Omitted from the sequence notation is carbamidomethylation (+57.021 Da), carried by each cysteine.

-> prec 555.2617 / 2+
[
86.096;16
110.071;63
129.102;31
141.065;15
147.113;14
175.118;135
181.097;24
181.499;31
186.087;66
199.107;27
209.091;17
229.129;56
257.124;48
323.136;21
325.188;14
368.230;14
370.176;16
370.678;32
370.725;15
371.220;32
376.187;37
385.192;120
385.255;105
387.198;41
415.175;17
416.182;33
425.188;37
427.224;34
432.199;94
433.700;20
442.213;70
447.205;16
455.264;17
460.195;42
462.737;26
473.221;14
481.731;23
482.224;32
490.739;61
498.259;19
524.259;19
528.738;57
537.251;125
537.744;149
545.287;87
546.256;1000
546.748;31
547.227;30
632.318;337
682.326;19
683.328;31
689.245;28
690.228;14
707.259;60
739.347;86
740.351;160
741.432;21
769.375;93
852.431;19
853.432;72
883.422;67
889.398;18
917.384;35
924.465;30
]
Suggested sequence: EPNHSCPLR (prob. 99%)
Molecular formula: C45H72N16O15S | Calculated monoisotopic mass: 1108.5084 Da | Mass error: +0.4 ppm | Bonds covered: 7 of 8 | Organism: Toxoplasma gondii | Observed mass: 1108.509 Da | Residues whose order the peaks leave open: P7-L8
Peak labels: imm. L/I at 86.096 | imm. H at 110.071 | y1 at 175.118 | a2 at 199.107 | b2-H2O at 209.091 | b3-H2O at 323.136 | y3-NH3 at 368.230 | y6-H2O 2+ at 376.187 | y6 2+ at 385.192 | y3 at 385.255 | y7-NH3 2+ at 433.700 | y7 2+ at 442.213 | b4-H2O at 460.195 | y8-H2O 2+ at 481.731 | y8-NH3 2+ at 482.224 | y8 2+ at 490.739 | y4 at 545.287 | p-H2O 2+ at 546.256 | p-NH3 2+ at 546.748 | b5-H2O at 547.227 | y5 at 632.318 | b6-H2O at 707.259 | y6 at 769.375 | y7 at 883.422 | b8-H2O at 917.384
Another precursor seems to contribute: GGAALGGTHPDR [z=2] - b3 at 186.087 | b4 at 257.124 | y3 at 387.198 | y4 at 524.259 | y6 at 682.326 | y7 at 739.347 | y8 at 852.431

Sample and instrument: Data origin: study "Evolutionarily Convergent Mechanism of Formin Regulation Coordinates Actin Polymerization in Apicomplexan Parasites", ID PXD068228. The material is from Toxoplasma gondii ME49. Sample details: strain: ME49; extract: in-gel tryptic digest. Digestion was done with trypsin. Spectra were acquired on Orbitrap Eclipse.